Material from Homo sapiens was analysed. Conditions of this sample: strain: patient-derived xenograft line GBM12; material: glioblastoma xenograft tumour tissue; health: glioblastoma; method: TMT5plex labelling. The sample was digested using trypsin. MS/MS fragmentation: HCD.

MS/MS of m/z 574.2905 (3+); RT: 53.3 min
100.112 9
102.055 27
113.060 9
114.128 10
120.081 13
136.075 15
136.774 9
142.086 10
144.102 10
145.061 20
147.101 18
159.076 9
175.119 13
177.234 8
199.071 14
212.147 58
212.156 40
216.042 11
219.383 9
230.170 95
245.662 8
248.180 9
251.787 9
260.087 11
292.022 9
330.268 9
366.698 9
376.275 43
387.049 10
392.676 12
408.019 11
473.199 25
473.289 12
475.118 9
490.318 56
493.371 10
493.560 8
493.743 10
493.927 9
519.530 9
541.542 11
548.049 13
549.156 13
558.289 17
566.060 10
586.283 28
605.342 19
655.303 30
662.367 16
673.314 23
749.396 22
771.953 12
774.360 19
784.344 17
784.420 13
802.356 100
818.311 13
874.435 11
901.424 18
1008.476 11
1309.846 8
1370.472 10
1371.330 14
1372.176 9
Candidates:
* (+229.16)-Y(+79.97)LSEVASGDNK(+229.16) | very high, 99%
Mods: a TMT 6/10/11-plex tag on the N-terminus, phosphorylation on Y1 and a TMT 6/10/11-plex tag on K11
Molecular formula: C66[13C]8H120N15[15N]2O27P
Calculated mass: 1719.8486 Da
Error: +0.6 ppm
Cleavages seen: 10 of 10
Protein's organism: Homo sapiens
Order not shown by the fragments: none
Annotation:
* 376.275 = y(1)+ +K(+229.16)
* 490.318 = y(2)+ +N
* 245.662 = y(2)++
* 605.342 = y(3)+ +D
* 662.367 = y(4)+ +G
* 749.396 = y(5)+ +S
* 473.199 = b(1)+ +(+229.16)-Y(+79.97)
* 586.283 = b(2)+ +L
* 673.314 = b(3)+ +S
* 802.356 = b(4)+ +E
* 901.424 = b(5)+ +V
* 473.289 = y(2)-NH3+
* 655.303 = b(3)-H2O+
* 784.344 = b(4)-H2O+
* 558.289 = a(2)+
* 774.360 = a(4)+
* 260.087 = int. SGD
* 102.055 = immonium E
* 136.075 = immonium Y
* 216.042 = immonium Y(ph)
* 230.170 = whole tag